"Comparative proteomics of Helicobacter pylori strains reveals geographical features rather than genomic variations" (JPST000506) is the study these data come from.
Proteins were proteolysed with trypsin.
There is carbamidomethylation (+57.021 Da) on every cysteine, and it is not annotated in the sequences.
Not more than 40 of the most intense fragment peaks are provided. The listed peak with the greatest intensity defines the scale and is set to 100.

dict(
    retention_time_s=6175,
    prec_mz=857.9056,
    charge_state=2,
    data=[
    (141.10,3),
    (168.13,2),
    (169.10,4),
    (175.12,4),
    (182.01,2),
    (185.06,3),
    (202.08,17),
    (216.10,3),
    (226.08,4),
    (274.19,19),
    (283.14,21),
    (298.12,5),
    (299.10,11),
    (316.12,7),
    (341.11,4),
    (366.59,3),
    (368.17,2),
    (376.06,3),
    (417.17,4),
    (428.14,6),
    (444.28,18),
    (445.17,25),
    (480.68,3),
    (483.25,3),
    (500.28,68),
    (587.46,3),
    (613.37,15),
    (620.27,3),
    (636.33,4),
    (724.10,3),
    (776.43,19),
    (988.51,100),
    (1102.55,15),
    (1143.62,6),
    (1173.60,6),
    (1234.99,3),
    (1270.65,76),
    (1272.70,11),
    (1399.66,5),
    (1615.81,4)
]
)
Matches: {"NSNEPANPDYIPEVR": "confident"}
Molecular formula: C73H111N21O27 | Mass error: +0.5 ppm | Order not fixed by the main ion series: N1-S2, P8-D9, P12-E13
Peak annotations: int(PA-CO) (141.10), int(PA) (169.10), y1 (175.12), b2-NH3 (185.06), b2 (202.08), y2 (274.19), int(PAN) (283.14), b3-H2O (298.12), b3-NH3 (299.10), b3 (316.12), a4 (417.17), b4-NH3 (428.14), b4 (445.17), y4-NH3 (483.25), y4 (500.28), y5 (613.37), y6 (776.43), y8 (988.51), y9 (1102.55), y10 (1173.60), y11 (1270.65)